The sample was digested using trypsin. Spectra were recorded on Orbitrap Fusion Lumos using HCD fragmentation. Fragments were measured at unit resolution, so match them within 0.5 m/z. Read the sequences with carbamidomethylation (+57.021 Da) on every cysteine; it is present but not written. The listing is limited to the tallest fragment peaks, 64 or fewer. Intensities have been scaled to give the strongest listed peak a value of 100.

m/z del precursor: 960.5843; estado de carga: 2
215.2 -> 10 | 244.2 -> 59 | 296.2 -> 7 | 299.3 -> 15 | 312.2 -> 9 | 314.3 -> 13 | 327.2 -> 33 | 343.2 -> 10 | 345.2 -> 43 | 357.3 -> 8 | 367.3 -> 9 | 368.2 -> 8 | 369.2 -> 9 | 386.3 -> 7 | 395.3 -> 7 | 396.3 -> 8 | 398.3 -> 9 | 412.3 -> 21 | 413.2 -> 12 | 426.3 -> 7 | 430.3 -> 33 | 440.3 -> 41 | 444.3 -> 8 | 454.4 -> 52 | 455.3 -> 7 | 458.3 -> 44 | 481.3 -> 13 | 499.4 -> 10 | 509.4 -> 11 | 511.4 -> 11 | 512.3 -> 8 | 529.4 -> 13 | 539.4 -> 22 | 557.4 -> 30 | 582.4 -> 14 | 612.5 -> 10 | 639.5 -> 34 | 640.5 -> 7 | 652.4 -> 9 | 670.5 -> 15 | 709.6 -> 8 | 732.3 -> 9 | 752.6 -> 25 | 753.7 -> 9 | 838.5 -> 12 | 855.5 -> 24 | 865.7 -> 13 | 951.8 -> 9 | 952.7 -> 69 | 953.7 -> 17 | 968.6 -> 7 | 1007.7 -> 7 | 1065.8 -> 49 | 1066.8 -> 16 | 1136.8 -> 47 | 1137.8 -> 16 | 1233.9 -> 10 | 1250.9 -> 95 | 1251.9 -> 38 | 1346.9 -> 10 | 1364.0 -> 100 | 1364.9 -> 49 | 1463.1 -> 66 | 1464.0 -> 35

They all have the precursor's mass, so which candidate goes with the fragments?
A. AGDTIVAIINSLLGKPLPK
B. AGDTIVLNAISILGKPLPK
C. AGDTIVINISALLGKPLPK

The answer is B.

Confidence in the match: 99%
Peaks accounted for: b3 or y2 244.2, b4-H2O 327.2, b4 345.2, y3 357.3, a5 430.3, b5-H2O 440.3, y4 454.4, y4 iso1 455.3, b5 458.3, a6 529.4, b6-H2O 539.4, b6 557.4, y5 582.4, y6 639.5, y6 iso1 640.5, b7-H2O 652.4, b7 670.5, y14++ 732.3, y7 752.6, y7 iso1 753.7, b9-NH3 838.5, b9 855.5, y8 865.7, p-H2O++ 951.8, y9 952.7, y9 iso1 953.7, b10 968.6, y10 1065.8, y10 iso1 1066.8, y11 1136.8, y11 iso1 1137.8, y12-NH3 1233.9, y12 1250.9, y12 iso1 1251.9, y13-NH3 1346.9, y13 1364.0, y13 iso1 1364.9, y14 1463.1, y14 iso1 1464.0